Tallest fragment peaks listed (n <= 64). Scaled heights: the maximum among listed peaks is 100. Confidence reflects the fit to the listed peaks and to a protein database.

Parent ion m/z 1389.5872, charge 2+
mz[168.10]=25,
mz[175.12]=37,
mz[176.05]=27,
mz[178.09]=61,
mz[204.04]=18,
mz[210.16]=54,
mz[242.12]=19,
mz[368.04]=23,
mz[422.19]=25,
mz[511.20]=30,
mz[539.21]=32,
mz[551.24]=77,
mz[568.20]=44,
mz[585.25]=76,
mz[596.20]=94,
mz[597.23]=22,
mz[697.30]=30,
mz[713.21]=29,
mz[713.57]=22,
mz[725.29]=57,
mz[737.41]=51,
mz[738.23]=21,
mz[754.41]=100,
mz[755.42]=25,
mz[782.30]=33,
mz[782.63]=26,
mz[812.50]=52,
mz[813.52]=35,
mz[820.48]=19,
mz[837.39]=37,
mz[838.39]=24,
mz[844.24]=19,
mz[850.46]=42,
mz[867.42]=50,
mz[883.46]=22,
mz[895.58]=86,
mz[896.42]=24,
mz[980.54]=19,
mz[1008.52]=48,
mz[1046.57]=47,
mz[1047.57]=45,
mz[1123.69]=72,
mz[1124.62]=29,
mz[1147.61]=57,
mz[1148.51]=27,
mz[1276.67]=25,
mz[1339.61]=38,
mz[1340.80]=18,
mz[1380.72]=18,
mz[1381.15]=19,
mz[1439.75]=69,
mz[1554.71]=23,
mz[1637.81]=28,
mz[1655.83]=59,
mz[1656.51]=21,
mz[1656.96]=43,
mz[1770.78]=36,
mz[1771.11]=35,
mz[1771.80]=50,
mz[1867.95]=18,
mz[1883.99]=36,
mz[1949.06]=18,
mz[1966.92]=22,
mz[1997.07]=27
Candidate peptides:
  GNDDH[Carbamidomethyl]WIIDTDYETYAVQYSC[Carbamidomethyl]R | 0.35
  [Carbamidomethyl]-GNDDHWIIDTDYETYAVQYSC[Carbamidomethyl]R | 0.15
  GND[Carbamidomethyl]DHWIIDTDYETYAVQYSC[Carbamidomethyl]R | 0.10
  GNDD[Carbamidomethyl]HWIIDTDYETYAVQYSC[Carbamidomethyl]R | 0.10
  other | 0.30
The doubt is over which residue is modified.
What each peak is for the leading candidate:
mz[168.10]=25 (?),
mz[175.12]=37 (y1),
mz[176.05]=27 (?),
mz[178.09]=61 (?),
mz[204.04]=18 (?),
mz[210.16]=54 (?),
mz[242.12]=19 (?),
mz[368.04]=23 (?),
mz[422.19]=25 (y3),
mz[511.20]=30 (?),
mz[539.21]=32 (?),
mz[551.24]=77 (?),
mz[568.20]=44 (?),
mz[585.25]=76 (y4),
mz[596.20]=94 (b5),
mz[597.23]=22 (b5+i),
mz[697.30]=30 (?),
mz[713.21]=29 (y5),
mz[713.57]=22 (?),
mz[725.29]=57 (?),
mz[737.41]=51 (?),
mz[738.23]=21 (?),
mz[754.41]=100 (a6),
mz[755.42]=25 (?),
mz[782.30]=33 (b6),
mz[782.63]=26 (?),
mz[812.50]=52 (y6),
mz[813.52]=35 (y6+i),
mz[820.48]=19 (?),
mz[837.39]=37 (?),
mz[838.39]=24 (?),
mz[844.24]=19 (?),
mz[850.46]=42 (?),
mz[867.42]=50 (?),
mz[883.46]=22 (y7),
mz[895.58]=86 (b7),
mz[896.42]=24 (b7+i),
mz[980.54]=19 (a8),
mz[1008.52]=48 (b8),
mz[1046.57]=47 (y8),
mz[1047.57]=45 (?),
mz[1123.69]=72 (b9),
mz[1124.62]=29 (b9+i),
mz[1147.61]=57 (y9),
mz[1148.51]=27 (y9+i),
mz[1276.67]=25 (y10),
mz[1339.61]=38 (b11),
mz[1340.80]=18 (b11+i),
mz[1380.72]=18 (prec-H2O(2+)),
mz[1381.15]=19 (?),
mz[1439.75]=69 (y11),
mz[1554.71]=23 (y12),
mz[1637.81]=28 (y13-H2O),
mz[1655.83]=59 (y13),
mz[1656.51]=21 (?),
mz[1656.96]=43 (?),
mz[1770.78]=36 (y14),
mz[1771.11]=35 (?),
mz[1771.80]=50 (?),
mz[1867.95]=18 (a15),
mz[1883.99]=36 (y15),
mz[1949.06]=18 (?),
mz[1966.92]=22 (b16),
mz[1997.07]=27 (y16)

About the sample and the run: The proteins had been digested by trypsin. Fragmentation was carried out by HCD. MS2 resolution: low (0.5 m/z tolerance).